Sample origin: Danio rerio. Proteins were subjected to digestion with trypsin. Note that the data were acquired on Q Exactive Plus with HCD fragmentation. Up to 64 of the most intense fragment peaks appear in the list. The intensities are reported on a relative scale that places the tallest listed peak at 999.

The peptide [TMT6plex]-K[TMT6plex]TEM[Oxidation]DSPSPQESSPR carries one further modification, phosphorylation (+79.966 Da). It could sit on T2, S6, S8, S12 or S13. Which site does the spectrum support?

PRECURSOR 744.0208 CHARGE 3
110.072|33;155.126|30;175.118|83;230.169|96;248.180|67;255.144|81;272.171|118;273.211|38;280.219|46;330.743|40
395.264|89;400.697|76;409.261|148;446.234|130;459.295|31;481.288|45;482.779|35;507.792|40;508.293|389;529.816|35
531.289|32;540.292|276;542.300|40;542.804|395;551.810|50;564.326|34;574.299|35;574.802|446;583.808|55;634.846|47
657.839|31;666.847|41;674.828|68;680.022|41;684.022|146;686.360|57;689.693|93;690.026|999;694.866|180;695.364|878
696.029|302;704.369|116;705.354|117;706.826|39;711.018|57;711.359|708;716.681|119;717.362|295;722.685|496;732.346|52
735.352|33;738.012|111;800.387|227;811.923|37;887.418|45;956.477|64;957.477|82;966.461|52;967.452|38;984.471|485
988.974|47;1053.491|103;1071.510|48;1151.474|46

The modification resides on S6; written in full, [TMT6plex]-K[TMT6plex]TEM[Oxidation]DS[Phospho]PSPQESSPR. When tested against y8 at 887.418 and y9 at 984.471, the placement at S6 holds and the placement at S8 does not. b3 2+ at 409.261, b5 2+ at 540.292 and y10 at 1151.474 can be explained by S6 but not by T2. The site that agrees with y4 at 446.234, y7 at 800.387 and y9 at 984.471 is S6 and not S12.

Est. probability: 0.99
Fragment assignments: 711.359 -> parent-H3PO4 3+; 722.685 -> parent-CH4SO 3+; 984.471 -> y9; 574.802 -> b6-H3PO4 2+; 540.292 -> b5 2+; 800.387 -> y7; 409.261 -> b3 2+; 446.234 -> y4; 272.171 -> y2; 738.012 -> parent-H2O 3+; 1053.491 -> y10-H3PO4; 230.169 -> intact tag; 175.118 -> y1; 255.144 -> y2-NH3; 400.697 -> y7 2+; 966.461 -> y9-H2O; 1151.474 -> y10; 887.418 -> y8; 666.847 -> b8-H3PO4 2+; 706.826 -> b8-H2O 2+; 967.452 -> y9-NH3; 482.779 -> b4 2+; 531.289 -> b5-H2O 2+